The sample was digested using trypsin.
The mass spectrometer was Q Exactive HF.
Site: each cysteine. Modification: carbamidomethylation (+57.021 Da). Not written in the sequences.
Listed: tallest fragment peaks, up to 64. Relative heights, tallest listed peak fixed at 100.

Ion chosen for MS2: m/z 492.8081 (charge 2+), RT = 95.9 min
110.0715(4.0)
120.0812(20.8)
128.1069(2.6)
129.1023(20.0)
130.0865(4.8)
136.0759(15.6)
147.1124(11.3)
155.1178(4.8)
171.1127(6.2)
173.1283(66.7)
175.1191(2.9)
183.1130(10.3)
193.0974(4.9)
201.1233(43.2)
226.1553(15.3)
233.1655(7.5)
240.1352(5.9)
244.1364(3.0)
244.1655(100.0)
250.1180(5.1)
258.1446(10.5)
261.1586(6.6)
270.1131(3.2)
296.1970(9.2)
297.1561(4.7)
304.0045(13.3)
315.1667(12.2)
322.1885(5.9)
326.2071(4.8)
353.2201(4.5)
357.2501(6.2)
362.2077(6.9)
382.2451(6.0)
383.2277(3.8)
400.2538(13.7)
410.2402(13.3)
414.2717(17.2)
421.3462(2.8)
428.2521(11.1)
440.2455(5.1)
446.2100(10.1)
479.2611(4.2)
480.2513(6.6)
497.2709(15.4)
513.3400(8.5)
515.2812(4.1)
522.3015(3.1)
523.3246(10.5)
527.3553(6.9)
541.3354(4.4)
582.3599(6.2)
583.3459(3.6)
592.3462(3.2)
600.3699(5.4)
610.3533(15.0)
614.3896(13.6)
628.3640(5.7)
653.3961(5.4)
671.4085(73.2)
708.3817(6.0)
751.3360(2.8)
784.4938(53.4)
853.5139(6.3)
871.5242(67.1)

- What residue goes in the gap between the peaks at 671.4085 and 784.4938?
  The spacing comes out at 113.0853. That corresponds to leucine or isoleucine (L/I), residue mass 113.0841.

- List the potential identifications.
  ISLGSLGLPK (firm, 99%)

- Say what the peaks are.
  129.1023  y1-H2O
130.0865  y1-NH3
147.1124  y1
171.1127  internal LG
173.1283  a2
183.1130  b2-H2O
201.1233  b2
226.1553  y2-H2O
240.1352  internal SLG-H2O
244.1655  y2
258.1446  internal SLG
296.1970  b3-H2O
315.1667  internal GSLG
353.2201  b4-H2O
357.2501  y3
414.2717  y4
440.2455  b5-H2O
527.3553  y5
600.3699  a7
610.3533  b7-H2O
614.3896  y6
628.3640  b7
653.3961  y7-H2O
671.4085  y7
784.4938  y8
853.5139  y9-H2O
871.5242  y9

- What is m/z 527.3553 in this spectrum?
  mz=527.3553; ion=y5; description=the last 5 residues (LGLPK), charge 1+

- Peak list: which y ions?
  y1, y2, y3, y4, y5, y6, y7, y8 and y9.

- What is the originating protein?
  Flagellar M-ring protein (fliF, A0AAI8ML49), residues 99 to 108.

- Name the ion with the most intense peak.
  The ion at m/z 244.1655 is y2, corresponding to the last 2 residues (PK), charge 1+.